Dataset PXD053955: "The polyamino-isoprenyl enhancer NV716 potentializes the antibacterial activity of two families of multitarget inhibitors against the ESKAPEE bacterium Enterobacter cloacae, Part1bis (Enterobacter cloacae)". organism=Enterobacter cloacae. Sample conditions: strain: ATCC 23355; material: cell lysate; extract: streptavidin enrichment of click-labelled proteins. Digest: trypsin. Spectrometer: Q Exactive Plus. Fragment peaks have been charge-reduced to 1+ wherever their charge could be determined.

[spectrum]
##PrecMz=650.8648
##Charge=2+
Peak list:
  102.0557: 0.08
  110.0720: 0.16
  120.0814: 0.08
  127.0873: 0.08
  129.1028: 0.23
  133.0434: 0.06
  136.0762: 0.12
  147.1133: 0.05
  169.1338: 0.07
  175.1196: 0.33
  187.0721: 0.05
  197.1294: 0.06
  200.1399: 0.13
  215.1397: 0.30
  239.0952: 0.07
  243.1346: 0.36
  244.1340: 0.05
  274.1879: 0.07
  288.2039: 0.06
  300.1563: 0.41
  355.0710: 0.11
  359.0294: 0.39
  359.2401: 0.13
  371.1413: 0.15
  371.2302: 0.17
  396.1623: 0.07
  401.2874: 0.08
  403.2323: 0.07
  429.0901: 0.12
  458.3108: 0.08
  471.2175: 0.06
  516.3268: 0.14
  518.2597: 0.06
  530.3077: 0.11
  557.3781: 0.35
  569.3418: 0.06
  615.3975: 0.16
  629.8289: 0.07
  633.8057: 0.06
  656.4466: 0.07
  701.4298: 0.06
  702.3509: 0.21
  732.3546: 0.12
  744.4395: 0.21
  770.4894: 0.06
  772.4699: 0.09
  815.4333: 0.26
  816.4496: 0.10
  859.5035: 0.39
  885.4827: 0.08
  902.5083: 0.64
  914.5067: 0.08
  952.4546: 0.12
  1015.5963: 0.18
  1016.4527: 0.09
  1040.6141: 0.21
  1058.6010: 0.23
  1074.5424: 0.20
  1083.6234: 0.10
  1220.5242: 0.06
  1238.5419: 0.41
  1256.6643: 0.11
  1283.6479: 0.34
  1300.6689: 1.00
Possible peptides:
  LEGVSAEVAK[+43.0058]VR [0.90]
Chemical formula: C55H97N17O19 | Mass error: +0.3 ppm | Share of listed intensity explained: 28% | Bond coverage: 8 of 11 | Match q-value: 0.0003 | Precursor neutral mass: 1299.715 Da | Order not shown by the fragments: L1-E2, S5-A6, A9-K10
Annotated peaks:
| m/z | ion |
|---|---|
| 175.12 | y1 |
| 274.19 | y2 |
| 516.33 | y4 |
| 615.40 | y5 |
| 744.44 | y6 |
| 902.51 | y8 |
| 1058.60 | y10 |
| 243.13 | b2 |
| 300.16 | b3 |
| 885.48 | y8-NH3 |
| 215.14 | a2 |
| 102.06 | imm. E |